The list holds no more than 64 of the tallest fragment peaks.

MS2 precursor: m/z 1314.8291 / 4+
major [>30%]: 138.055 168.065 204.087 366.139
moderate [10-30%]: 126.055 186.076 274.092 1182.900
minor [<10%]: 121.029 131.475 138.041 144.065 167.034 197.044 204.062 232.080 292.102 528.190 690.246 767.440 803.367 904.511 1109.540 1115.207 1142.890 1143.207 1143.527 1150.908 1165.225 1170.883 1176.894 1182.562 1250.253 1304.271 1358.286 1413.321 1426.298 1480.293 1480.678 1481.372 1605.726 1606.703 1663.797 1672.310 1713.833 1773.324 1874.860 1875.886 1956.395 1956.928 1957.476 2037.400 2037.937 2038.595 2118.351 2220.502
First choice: not identified

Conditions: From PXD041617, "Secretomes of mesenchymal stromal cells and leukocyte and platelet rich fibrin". This one is from Homo sapiens. Protease: trypsin. MS instrument: LTQ Orbitrap Elite | fragmentation: HCD.